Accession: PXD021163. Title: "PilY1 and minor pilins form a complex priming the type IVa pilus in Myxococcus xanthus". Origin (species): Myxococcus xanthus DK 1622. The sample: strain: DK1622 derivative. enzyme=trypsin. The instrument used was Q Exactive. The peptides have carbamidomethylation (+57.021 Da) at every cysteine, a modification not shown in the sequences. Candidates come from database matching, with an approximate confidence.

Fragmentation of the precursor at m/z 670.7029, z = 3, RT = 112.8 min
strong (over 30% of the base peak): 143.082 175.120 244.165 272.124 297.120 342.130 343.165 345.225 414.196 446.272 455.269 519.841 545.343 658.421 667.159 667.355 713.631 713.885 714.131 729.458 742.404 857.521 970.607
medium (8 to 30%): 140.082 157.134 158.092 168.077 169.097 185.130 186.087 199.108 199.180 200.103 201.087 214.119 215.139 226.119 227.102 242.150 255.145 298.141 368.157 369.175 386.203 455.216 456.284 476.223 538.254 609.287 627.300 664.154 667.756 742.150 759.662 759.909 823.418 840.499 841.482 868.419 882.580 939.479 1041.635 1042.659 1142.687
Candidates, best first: {"AAEAAPEDLTALQALVTGLR": "near certain"}
Mods: none | Precursor mass error: +3.8 ppm | Share of listed intensity explained: 57% | Bonds covered: 14 of 19 | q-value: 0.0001 | Organism: Myxococcus xanthus | Residues whose order the peaks leave open: P6-L9, G18-L19
Peaks accounted for: 175.12 y1, 345.23 y3, 446.27 y4, 545.34 y5, 658.42 y6, 729.46 y7, 857.52 y8, 970.61 y9, 1041.64 y10, 1142.69 y11, 143.08 b2, 272.12 b3, 343.17 b4, 414.20 b5, 868.42 b9, 158.09 y1-NH3, 840.50 y8-NH3, 386.20 a5, 157.13 AL-CO internal, 169.10 AP internal, 185.13 AL internal, 199.11 PE-CO internal, 200.10 QA internal, 201.09 AE internal, 215.14 LT internal, 227.10 PE internal, 242.15 LQ internal, 298.14 APE internal, 342.13 PED internal, 369.18 EAAP internal, 455.22 PEDL internal, 627.30 PEDLTA internal